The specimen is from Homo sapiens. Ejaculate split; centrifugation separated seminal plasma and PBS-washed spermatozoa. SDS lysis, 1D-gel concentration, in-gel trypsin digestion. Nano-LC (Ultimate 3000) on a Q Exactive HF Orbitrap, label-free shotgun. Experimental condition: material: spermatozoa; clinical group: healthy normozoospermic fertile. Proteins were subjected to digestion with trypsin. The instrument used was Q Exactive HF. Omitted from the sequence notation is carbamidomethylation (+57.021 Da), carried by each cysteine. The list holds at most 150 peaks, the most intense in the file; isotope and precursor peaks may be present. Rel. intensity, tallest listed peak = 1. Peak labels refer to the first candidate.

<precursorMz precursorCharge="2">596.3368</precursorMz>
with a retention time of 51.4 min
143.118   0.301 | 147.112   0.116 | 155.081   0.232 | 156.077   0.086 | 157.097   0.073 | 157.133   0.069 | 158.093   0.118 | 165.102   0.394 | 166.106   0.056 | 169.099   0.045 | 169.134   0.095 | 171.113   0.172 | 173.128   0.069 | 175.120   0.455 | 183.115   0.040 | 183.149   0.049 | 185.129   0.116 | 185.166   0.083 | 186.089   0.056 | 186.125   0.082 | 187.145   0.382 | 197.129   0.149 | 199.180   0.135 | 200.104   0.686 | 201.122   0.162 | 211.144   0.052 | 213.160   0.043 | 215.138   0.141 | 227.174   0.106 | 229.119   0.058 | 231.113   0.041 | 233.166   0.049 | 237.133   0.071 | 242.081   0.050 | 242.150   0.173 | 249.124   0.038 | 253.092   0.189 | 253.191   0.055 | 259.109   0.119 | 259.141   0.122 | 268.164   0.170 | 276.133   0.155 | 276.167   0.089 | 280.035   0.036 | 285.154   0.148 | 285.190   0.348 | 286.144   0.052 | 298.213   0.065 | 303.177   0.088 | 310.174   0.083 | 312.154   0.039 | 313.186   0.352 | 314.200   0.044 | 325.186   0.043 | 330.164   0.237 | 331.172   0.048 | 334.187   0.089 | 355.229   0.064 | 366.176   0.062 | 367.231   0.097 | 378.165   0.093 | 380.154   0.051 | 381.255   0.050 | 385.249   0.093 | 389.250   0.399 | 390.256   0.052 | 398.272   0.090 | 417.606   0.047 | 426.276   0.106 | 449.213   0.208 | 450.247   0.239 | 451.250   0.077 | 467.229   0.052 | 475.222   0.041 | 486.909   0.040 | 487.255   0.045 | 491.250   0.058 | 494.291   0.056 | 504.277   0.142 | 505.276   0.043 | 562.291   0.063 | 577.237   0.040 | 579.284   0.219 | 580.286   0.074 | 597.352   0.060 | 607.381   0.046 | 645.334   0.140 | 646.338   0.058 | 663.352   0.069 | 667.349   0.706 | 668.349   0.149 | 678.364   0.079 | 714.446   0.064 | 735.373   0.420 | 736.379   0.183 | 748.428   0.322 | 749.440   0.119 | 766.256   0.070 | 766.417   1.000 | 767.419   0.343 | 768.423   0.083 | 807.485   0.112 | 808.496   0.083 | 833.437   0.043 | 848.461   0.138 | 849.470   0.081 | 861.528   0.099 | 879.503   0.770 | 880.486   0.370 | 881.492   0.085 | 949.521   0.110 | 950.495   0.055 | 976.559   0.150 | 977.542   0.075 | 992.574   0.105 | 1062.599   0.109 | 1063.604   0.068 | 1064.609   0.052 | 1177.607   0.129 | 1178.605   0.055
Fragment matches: 175.12 = y1 +R, 276.17 = y2 +T, 389.25 = y3 +I, 504.28 = y4 +D, 667.35 = y5 +Y, 766.42 = y6 +V, 879.50 = y7 +L, 992.57 = y8 +L, 200.10 = b3 +AGA, 313.19 = b4 +L, 426.28 = b5 +L, 158.09 = y1-NH3, 259.14 = y2-NH3, 487.26 = y4-NH3, 242.15 = GAL internal, 298.21 = ALL internal, 378.17 = VYD internal, 491.25 = LVYD internal, 390.26 = y3 isotope, 668.35 = y5 isotope, 767.42 = y6 isotope, 768.42 = y6 2nd isotope
Interpretation: AGALLVYDITR
How sure: 0.99
Formula: C54H90N14O16
Theoretical neutral mass: 1190.6659 Da
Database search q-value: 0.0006
Observed mass: 1190.659 Da
Specificity: one end was not made by the enzyme
Stretches of unproven order: A1-A3